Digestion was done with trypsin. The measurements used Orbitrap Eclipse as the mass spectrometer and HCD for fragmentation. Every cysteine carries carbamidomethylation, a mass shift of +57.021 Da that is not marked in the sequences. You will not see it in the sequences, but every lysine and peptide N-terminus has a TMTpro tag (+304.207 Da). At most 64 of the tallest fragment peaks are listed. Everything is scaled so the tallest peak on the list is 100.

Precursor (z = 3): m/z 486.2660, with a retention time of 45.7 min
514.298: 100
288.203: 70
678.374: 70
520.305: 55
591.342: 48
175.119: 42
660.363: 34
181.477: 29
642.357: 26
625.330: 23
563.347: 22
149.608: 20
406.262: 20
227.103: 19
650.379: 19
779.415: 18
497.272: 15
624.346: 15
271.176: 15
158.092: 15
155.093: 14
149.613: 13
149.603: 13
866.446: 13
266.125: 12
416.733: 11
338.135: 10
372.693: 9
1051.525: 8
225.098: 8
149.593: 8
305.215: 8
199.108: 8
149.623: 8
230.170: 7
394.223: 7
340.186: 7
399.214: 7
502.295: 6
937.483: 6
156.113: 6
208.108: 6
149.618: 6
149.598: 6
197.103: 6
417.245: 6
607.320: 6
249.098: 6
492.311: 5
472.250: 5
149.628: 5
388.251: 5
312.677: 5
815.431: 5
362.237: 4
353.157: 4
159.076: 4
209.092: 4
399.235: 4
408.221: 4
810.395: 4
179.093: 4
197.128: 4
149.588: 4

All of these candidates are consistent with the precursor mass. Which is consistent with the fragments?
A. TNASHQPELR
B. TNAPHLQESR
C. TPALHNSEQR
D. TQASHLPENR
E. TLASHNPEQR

A

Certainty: confident
Marked peaks: {"y1-17": 158.092, "internal AS": 159.076, "y1": 175.119, "internal SH-28": 197.103, "internal PE-28": 199.108, "internal PE-18": 209.092, "internal SH": 225.098, "internal PE": 227.103, "internal HQ": 266.125, "y2-17": 271.176, "y2": 288.203, "tag ion": 305.215, "y5-18^2": 312.677, "internal PEL": 340.186, "internal SHQ": 353.157, "b5-18^2": 399.214, "y3-18": 399.235, "b1": 406.262, "b5^2": 408.221, "y3": 417.245, "b6^2": 472.250, "a2": 492.311, "y4-17": 497.272, "b2-18": 502.295, "y4": 514.298, "b2": 520.305, "a3": 563.347, "b3": 591.342, "y5-18": 624.346, "y5-17": 625.330, "y5": 642.357, "a4": 650.379, "b4-18": 660.363, "b4": 678.374, "y6": 779.415, "b5": 815.431, "y7": 866.446, "y8": 937.483, "y9": 1051.525}